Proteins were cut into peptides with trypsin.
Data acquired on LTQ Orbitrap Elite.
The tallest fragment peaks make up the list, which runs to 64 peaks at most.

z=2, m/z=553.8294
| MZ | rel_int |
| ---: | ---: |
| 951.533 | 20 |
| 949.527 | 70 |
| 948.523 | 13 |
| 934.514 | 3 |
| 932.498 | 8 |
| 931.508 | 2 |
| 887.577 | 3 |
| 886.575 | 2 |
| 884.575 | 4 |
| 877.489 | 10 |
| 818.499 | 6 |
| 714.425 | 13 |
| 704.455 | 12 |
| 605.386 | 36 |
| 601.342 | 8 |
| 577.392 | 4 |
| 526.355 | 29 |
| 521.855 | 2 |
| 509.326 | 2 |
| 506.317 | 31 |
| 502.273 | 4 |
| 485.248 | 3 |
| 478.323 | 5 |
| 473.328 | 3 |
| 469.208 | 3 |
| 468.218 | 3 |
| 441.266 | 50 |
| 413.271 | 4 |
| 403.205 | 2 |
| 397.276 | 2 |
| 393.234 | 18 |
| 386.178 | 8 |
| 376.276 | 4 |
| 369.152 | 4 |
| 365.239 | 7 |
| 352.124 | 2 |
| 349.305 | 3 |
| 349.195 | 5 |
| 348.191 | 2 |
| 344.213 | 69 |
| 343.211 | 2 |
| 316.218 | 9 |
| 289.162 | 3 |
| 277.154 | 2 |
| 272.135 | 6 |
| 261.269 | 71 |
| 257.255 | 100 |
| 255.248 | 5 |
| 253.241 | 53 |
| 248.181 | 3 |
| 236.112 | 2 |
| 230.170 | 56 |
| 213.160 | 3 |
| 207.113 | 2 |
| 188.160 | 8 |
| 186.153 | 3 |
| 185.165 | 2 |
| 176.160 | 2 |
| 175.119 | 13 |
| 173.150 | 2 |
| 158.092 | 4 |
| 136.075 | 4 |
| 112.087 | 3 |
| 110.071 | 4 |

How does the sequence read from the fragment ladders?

The precursor is at m/z 553.8294, its charge is 2+, and its neutral mass is 1105.644 Da.

From a start of water plus a proton (19.018), the y ions read from the C-terminal end:
y1 175.119: +156.101 = R
y2 289.162: +114.043 = N
y3 403.205: +114.043 = N
y4 502.273: +99.068 = V
y5 601.342: +99.069 = V
y6 714.425: +113.083 = L/I
Last y ion to MH+: 392.23 = Y with the terminal +229.16

In the b series, reading runs from the N-terminus and begins at a proton (1.007):
b1 393.234: +392.227 = Y with the terminal +229.16
b2 506.317: +113.083 = L/I
b3 605.386: +99.069 = V
b4 704.455: +99.069 = V
b5 818.499: +114.044 = N
Remainder from the last b ion to MH+ minus water: 270.14 = maybe N + R; order not shown

So the match is [+229.1629]-YLVVNNR, and its mass works out to 1105.645 Da. Caveat: nothing in these steps tells L from I.

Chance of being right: 0.99
Fragment ions: 112.087 Imm-R-NH3, 136.075 Imm-Y, 158.092 y1-NH3, 175.119 y1, 230.170 whole tag, 272.135 y2-NH3, 289.162 y2, 365.239 a1, 386.178 y3-NH3, 393.234 b1, 403.205 y3, 478.323 a2, 485.248 y4-NH3, 502.273 y4, 506.317 b2, 577.392 a3, 601.342 y5, 605.386 b3, 704.455 b4, 714.425 y6, 818.499 b5